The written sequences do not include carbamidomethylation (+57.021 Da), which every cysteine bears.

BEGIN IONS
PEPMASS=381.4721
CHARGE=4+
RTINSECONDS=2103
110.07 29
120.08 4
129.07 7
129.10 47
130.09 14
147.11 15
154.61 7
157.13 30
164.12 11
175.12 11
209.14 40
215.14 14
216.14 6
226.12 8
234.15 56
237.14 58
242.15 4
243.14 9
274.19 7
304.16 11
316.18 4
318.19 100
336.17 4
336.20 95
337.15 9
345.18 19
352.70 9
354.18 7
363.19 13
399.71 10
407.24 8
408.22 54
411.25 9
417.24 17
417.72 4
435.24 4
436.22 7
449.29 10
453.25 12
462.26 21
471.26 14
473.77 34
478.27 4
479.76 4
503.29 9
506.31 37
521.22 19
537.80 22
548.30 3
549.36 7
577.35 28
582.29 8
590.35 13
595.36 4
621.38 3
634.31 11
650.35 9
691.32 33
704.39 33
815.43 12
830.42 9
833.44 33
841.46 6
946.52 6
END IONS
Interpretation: HVVLGAIENKVESK (almost certain)
Calculated monoisotopic mass: 1521.8515 Da | Intensity explained: 74% | Cleavages seen: 12 of 13 | Species: Homo sapiens | Residues the ladder does not order: H1-V2
Assigned peaks: 110.07: imm H | 129.07: internal GA | 129.10: y1-H2O | 130.09: y1-NH3 | 147.11: y1 | 209.14: a2 | 215.14: internal IE-CO | 216.14: y2-H2O | 234.15: y2 | 237.14: b2 | 242.15: internal LGA | 243.14: internal IE | 316.18: y8³⁺ | 318.19: b3-H2O | 336.20: b3 | 345.18: y3-H2O | 352.70: y6²⁺ | 363.19: y3 | 408.22: y7-H2O²⁺ | 449.29: b4 | 462.26: y4 | 471.26: internal ENKV | 473.77: y8²⁺ | 506.31: b5 | 537.80: y10²⁺ | 549.36: a6 | 577.35: b6 | 590.35: y5 | 704.39: y6 | 815.43: y7-H2O | 833.44: y7 | 946.52: y8

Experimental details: This sample is of Homo sapiens origin. Digestion: trypsin. MS2 fragmentation method: HCD.